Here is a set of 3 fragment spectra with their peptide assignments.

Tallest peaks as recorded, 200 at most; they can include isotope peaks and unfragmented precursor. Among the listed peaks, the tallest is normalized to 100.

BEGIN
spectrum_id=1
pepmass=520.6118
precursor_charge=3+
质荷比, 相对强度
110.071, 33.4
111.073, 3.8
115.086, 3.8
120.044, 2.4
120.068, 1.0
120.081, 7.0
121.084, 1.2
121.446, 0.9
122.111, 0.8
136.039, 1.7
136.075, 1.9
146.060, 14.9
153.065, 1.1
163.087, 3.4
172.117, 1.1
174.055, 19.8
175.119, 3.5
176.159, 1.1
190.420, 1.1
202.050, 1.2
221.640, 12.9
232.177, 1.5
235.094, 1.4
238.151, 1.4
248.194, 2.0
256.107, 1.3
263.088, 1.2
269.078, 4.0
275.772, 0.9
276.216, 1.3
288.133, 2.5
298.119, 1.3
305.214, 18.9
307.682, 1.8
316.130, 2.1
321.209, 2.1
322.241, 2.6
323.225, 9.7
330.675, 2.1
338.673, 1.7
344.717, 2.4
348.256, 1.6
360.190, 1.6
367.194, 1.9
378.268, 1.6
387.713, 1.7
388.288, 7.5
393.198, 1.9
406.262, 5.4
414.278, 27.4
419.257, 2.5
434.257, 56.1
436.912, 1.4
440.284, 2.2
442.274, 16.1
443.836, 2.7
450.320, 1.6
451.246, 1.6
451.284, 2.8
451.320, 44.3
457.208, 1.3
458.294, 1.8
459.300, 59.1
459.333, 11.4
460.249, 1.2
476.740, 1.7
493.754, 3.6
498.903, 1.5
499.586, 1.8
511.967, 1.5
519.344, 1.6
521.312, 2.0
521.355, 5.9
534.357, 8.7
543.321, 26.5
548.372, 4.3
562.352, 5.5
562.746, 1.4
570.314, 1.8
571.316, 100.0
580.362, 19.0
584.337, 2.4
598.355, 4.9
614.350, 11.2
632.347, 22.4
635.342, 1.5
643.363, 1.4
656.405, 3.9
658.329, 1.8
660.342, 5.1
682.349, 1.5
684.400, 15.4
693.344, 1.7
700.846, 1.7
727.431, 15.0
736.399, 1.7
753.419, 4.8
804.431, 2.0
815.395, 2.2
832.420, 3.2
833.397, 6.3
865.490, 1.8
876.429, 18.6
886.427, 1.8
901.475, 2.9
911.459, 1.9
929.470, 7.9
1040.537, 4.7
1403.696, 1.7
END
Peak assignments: 451.320 (y1); 580.362 (y2); 727.431 (y3); 876.429 (y4); 434.257 (b1); 571.316 (b2); 684.400 (b3); 833.397 (b4); 562.352 (y2-H2O); 406.262 (a1); 543.321 (a2); 656.405 (a3); 235.094 (internal IC[+45.9877]-CO); 263.088 (internal IC[+45.9877]); 110.071 (immonium H); 120.081 (immonium F); 305.214 (intact tag); 111.073 (immonium H isotope); 121.084 (immonium F isotope)
Best hit: [+304.2071]-EHIC[+45.9877]FEK[+304.2071], probability 0.90
Source protein: Oxidoreductase NAD-binding domain-containing protein 1 (Oxnad1, Q8VE38) | Location: 303-309 | Protein's organism: Mus musculus

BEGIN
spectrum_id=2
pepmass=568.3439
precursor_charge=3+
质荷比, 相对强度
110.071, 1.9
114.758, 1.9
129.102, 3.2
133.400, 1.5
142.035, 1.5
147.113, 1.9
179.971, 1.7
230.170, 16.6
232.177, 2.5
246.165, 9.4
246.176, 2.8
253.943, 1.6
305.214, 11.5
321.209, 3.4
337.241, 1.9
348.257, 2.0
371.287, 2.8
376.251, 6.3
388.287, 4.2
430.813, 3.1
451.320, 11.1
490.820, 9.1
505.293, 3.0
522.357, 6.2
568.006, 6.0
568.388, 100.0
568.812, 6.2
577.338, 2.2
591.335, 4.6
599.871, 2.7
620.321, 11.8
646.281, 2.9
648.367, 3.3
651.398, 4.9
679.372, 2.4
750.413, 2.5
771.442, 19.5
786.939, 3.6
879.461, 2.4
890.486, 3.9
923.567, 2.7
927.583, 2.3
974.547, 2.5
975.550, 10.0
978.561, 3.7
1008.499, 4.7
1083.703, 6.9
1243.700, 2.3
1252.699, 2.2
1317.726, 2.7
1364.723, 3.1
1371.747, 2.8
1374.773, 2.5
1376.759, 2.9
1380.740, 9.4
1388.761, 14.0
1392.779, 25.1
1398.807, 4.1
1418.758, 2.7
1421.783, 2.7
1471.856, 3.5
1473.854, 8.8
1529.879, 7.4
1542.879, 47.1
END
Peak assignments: 451.320 (y1); 522.357 (y2); 651.398 (y3); 1083.703 (y4); 599.871 (y5^2); 376.251 (b1); 505.293 (b2); 620.321 (b3); 591.335 (b5^2); 1252.699 (b6); 348.257 (a1); 305.214 (intact tag)
Best hit: (+304.21)-AEDK(+304.21)EAK(+304.21), probability 0.99
Backbone bonds with an ion: 6 of 6

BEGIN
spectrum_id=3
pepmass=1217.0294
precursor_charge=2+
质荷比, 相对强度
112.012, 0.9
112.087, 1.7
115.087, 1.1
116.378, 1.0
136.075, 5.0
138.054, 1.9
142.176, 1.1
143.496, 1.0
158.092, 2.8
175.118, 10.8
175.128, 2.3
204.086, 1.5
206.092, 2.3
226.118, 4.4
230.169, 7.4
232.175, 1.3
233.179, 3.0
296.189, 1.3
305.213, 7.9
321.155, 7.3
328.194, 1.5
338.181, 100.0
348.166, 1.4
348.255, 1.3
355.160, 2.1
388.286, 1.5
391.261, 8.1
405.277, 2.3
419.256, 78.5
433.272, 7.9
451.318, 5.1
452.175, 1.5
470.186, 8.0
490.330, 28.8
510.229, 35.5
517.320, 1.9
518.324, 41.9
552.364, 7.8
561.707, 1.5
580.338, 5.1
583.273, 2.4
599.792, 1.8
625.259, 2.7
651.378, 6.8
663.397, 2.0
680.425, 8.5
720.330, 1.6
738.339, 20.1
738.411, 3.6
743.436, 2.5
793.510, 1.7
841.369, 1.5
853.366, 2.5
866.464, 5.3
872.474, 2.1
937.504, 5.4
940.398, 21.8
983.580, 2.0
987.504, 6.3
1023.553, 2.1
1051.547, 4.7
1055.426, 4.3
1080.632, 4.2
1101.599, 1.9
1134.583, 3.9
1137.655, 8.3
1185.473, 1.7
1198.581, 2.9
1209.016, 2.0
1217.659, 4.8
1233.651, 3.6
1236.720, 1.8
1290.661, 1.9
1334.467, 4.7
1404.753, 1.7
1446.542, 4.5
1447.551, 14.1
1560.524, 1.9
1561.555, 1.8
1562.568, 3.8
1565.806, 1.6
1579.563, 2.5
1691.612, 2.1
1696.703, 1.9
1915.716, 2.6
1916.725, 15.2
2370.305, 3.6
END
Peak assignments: 175.118 (y1); 338.181 (y2); 510.229 (y4); 625.259 (y5); 738.339 (y6); 853.366 (y7); 940.398 (y8); 1055.426 (y9); 1446.542 (y12); 1915.716 (y16); 419.256 (b1); 518.324 (b2); 743.436 (b4); 872.474 (b5); 987.504 (b6); 158.092 (y1-NH3); 321.155 (y2-NH3); 720.330 (y6-H2O); 391.261 (a1); 490.330 (a2); 226.118 (internal PQ); 355.160 (internal PQE); 470.186 (internal PQED); 583.273 (internal PQEDI); 112.087 (immonium R-NH3); 136.075 (immonium Y); 305.213 (intact tag)
Best hit: [+304.2071]-NVPQEDIC[+45.9877]EDSDIDGDYR, probability 0.90
Source protein: Importin subunit alpha-3 (Kpna4, O35343) | Location: 50-67 | Protein's organism: Mus musculus

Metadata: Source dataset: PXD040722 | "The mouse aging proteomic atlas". Derived from Mus musculus. The proteins were cleaved with trypsin. Spectra were acquired on Orbitrap Fusion Lumos.